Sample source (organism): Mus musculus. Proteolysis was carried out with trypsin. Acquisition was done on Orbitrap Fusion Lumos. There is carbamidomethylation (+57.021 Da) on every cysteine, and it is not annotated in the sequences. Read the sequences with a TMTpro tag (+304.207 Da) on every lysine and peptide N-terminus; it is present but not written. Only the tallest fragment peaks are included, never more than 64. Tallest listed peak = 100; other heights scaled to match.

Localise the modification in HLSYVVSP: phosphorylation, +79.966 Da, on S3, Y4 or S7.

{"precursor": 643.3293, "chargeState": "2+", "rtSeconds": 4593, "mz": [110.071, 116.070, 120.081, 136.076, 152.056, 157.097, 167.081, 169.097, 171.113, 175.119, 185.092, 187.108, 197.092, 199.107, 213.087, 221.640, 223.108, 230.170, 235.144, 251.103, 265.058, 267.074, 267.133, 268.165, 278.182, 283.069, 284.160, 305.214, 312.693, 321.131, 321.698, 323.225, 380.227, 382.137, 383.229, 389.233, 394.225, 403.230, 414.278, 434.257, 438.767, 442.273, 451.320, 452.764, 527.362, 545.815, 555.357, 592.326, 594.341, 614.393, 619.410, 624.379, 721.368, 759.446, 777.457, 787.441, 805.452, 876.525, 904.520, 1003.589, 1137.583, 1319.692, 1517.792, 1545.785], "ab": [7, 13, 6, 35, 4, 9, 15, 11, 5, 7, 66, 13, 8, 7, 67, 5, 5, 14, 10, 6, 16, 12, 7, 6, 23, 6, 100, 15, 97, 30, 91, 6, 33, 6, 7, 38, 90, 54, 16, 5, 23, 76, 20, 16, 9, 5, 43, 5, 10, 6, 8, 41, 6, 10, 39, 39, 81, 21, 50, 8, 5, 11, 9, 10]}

Modification site S7, peptide HLSYVVS[Phospho]P. Fits S7, not Y4: b(4)++ at 403.230, b(4)+ at 805.452 and b(5)+ at 904.520. The modification must be on S7, not on S3, to fit b(4)++ at 403.230, b(4)+ at 805.452 and b(5)+ at 904.520.

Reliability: 99%
Annotated peaks:
  116.070 y(1)+
  283.069 y(2)+
  382.137 y(3)+
  442.273 b(1)+
  555.357 b(2)+
  805.452 b(4)+
  403.230 b(4)++
  904.520 b(5)+
  452.764 b(5)++
  1003.589 b(6)+
  185.092 y(2)-H3PO4+
  265.058 y(2)-H2O+
  284.160 y(3)-H3PO4+
  383.229 y(4)-H3PO4+
  624.379 b(3)-H2O+
  787.441 b(4)-H2O+
  394.225 b(4)-H2O++
  414.278 a(1)+
  527.362 a(2)+
  614.393 a(3)+
  777.457 a(4)+
  876.525 a(5)+
  594.341 parent-H3PO4++
  223.108 SY-CO internal
  251.103 SY internal
  267.074 VS[Phospho] internal
  110.071 imm. H
  136.076 imm. Y
  305.214 intact tag